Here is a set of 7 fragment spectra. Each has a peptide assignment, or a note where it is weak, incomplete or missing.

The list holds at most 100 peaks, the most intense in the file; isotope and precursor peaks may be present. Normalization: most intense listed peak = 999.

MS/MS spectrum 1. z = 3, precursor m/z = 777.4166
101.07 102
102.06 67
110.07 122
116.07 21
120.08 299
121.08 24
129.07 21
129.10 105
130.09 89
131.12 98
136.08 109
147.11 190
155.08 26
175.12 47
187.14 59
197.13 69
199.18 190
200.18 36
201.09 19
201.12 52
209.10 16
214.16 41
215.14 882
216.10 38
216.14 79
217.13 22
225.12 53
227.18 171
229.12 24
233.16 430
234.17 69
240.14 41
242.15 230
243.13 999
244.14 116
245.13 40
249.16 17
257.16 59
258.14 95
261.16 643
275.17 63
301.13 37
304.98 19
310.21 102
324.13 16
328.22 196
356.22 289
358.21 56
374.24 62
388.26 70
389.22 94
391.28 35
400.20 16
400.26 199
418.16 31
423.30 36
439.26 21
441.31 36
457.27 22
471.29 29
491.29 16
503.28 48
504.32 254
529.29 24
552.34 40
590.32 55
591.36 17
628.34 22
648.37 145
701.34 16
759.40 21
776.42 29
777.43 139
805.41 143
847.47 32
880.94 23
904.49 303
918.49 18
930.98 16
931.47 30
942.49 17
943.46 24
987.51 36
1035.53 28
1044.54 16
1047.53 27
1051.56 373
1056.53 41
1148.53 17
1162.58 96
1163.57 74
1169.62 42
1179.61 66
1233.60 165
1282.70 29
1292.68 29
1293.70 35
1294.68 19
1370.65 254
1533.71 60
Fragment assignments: 147.11 [y1] | 275.17 [y2] | 388.26 [y3] | 503.28 [y4] | 590.32 [y5] | 805.41 [y7] | 918.49 [y8] | 1047.53 [y9] | 1233.60 [y11] | 1370.65 [y12] | 1533.71 [y13] | 930.98 [y16++] | 987.51 [y17++] | 243.13 [b2] | 356.22 [b3] | 1282.70 [b11] | 129.10 [y1-H2O] | 130.09 [y1-NH3] | 257.16 [y2-H2O] | 258.14 [y2-NH3] | 1035.53 [y18-NH3++] | 225.12 [b2-H2O] | 552.34 [b5-H2O] | 215.14 [a2] | 328.22 [a3] | 199.18 [internal LL-CO] | 201.12 [internal IS] | 209.10 [internal HA] | 214.16 [internal LQ-CO] | 216.10 [internal SQ] | 227.18 [internal LL] | 229.12 [internal DL] | 242.15 [internal LQ] | 301.13 [internal YH] | 324.13 [internal HAD] | 418.16 [internal SQSD] | 441.31 [internal LLTL] | 491.29 [internal TLLY] | 101.07 [immonium Q] | 102.06 [immonium E] | 110.07 [immonium H] | 136.08 [immonium Y] | 200.18 [internal LL-CO 13C] | 216.14 [a2 13C] | 244.14 [b2 13C]
Peptide: LELLTLLYHADEISQSDLQK as its M+1 isotope
ID confidence: very high, 99%
Close rivals: none

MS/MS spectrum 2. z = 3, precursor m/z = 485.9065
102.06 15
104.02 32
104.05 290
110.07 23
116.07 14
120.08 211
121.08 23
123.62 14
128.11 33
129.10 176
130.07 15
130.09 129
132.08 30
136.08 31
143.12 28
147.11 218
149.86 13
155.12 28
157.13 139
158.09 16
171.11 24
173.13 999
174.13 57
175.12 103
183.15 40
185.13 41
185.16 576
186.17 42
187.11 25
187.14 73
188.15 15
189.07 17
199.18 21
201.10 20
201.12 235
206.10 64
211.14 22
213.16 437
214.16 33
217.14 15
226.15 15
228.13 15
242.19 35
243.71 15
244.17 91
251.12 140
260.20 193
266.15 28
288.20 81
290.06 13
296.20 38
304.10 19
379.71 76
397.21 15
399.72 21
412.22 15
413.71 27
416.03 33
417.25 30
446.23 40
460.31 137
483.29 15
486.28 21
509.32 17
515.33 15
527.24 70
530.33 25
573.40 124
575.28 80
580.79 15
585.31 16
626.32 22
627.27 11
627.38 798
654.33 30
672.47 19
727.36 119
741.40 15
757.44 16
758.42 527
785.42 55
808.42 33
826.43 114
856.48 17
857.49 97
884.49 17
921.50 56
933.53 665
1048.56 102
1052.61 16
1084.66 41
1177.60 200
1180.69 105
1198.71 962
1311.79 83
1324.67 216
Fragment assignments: 175.12 [y1] | 288.20 [y2] | 515.33 [y4] | 933.53 [y7] | 1048.56 [y8] | 1177.60 [y9] | 1324.67 [y10] | 158.09 [y1-NH3] | 580.79 [y9-NH3++] | 251.12 [a2] | 102.06 [immonium E] | 104.05 [immonium M] | 120.08 [immonium F] | 121.08 [immonium F 13C]
Peptide: MFEN(+0.98)FRDVQLR
ID confidence: high, 85%
Close rivals: MFENFRDVQ(+0.98)LR, very low, 15%
Too few site-determining ions to place the modification firmly.

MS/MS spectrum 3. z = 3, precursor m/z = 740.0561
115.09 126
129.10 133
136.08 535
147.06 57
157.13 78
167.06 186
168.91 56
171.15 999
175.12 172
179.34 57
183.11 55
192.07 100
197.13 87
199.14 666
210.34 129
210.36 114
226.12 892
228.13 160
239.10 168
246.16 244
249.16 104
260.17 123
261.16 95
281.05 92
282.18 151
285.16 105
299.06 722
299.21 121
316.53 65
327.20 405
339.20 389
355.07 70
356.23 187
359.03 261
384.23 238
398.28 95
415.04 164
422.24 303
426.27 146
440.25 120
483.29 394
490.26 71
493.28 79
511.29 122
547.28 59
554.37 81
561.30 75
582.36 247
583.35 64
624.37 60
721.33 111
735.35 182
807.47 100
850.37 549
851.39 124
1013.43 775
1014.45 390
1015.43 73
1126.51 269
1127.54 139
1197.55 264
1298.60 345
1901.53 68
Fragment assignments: 175.12 [y1] | 246.16 [y2] | 490.26 [y4] | 561.30 [y5] | 735.35 [y6] | 850.37 [y7] | 1013.43 [y8] | 1126.51 [y9] | 1197.55 [y10] | 1298.60 [y11] | 199.14 [b2] | 327.20 [b4] | 426.27 [b5] | 483.29 [b6] | 582.36 [b7] | 807.47 [b9] | 171.15 [a2] | 299.21 [a4] | 398.28 [a5] | 554.37 [a7] | 197.13 [internal VP] | 226.12 [internal PQ] | 228.13 [internal VAG] | 285.16 [internal AGVG] | 339.20 [internal PQI] | 440.25 [internal PQIT] | 511.29 [internal PQITA] | 624.37 [internal PQITAI] | 136.08 [immonium Y]
Peptide: VVAGVGVPQITAIYDC[+71.0371]ATE[+14.0157]AR
ID confidence: low, 40%
Close rivals: none

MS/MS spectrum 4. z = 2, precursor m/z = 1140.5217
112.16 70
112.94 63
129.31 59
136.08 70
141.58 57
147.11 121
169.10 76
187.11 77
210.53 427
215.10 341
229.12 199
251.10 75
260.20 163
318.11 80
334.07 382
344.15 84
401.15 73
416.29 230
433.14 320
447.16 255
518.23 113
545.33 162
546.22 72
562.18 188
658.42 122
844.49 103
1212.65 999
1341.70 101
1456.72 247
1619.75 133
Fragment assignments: 147.11 [y1] | 260.20 [y2] | 416.29 [y4] | 545.33 [y5] | 658.42 [y6] | 844.49 [y7] | 1212.65 [y11] | 1341.70 [y12] | 1456.72 [y13] | 215.10 [b2] | 318.11 [b3] | 433.14 [b4] | 546.22 [b5] | 187.11 [a2] | 518.23 [a5] | 169.10 [internal PA] | 229.12 [internal DL] | 334.07 [internal DCD] | 344.15 [internal DLD] | 447.16 [internal DCDL] | 136.08 [immonium Y]
Peptide: VDCDLDYDEPAAEWLEGVLK
ID confidence: high, 90%
Close rivals: none

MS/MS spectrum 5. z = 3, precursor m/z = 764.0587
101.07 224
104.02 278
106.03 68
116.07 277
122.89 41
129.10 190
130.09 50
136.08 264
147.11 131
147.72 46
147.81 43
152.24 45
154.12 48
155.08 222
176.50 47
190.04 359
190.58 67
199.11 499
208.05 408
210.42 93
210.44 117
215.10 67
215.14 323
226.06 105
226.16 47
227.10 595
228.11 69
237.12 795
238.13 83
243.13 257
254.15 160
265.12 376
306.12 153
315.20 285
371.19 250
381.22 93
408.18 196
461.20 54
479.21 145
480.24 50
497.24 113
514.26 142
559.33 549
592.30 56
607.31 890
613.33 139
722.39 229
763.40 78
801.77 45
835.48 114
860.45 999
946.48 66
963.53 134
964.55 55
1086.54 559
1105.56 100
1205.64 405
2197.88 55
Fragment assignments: 147.11 [y1] | 381.22 [y3] | 607.31 [y5] | 860.45 [y8] | 1086.54 [y10] | 265.12 [b2] | 408.18 [b3] | 479.21 [b4] | 592.30 [b5] | 1105.56 [b10] | 129.10 [y1-H2O] | 130.09 [y1-NH3] | 461.20 [b4-H2O] | 946.48 [b18-H2O++] | 237.12 [a2] | 254.15 [internal PGV] | 136.08 [immonium Y] | 238.13 [a2 13C]
Peptide: TYE(+14.02)AIVKGDNVPEPGVPESFK
ID confidence: high, 90%
Close rivals: none

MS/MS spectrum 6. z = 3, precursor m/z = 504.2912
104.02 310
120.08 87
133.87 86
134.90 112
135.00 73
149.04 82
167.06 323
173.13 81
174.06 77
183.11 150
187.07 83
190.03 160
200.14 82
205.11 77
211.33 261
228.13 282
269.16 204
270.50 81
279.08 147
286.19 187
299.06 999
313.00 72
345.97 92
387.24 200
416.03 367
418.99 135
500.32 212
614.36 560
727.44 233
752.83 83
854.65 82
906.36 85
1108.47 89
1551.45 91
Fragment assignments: 286.19 [y2] | 387.24 [y3] | 500.32 [y4] | 614.36 [y5] | 727.44 [y6] | 228.13 [b2] | 269.16 [y2-NH3] | 200.14 [a2]
Peptide: QVGEAVSILNLTPR(+14.02)
ID confidence: low, 40%
Close rivals: none

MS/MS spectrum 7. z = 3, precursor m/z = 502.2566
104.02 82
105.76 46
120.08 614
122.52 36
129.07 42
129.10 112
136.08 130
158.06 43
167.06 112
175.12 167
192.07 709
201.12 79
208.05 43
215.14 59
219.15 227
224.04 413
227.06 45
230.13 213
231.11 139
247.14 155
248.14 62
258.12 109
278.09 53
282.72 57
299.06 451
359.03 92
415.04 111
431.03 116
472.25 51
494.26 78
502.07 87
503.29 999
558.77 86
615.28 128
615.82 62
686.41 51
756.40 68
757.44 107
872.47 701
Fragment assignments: 175.12 [y1] | 472.25 [y4] | 872.47 [y7] | 494.26 [y8++] | 558.77 [y9++] | 258.12 [b2-H2O] | 615.28 [b5-H2O] | 248.14 [a2] | 120.08 [immonium F]
Peptide: QFLEDPFRPGE(+14.02)R
ID confidence: very low, 35%
Close rivals: none

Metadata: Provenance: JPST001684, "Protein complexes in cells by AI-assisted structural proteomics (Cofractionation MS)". Taxonomy: Bacillus subtilis subsp. subtilis str. 168. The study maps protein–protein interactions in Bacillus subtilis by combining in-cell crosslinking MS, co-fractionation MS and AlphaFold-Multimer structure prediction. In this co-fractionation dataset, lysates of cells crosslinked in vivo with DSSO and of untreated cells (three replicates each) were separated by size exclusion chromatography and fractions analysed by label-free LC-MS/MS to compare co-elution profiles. Peptides were generated by digestion with trypsin. Spectra from Q Exactive.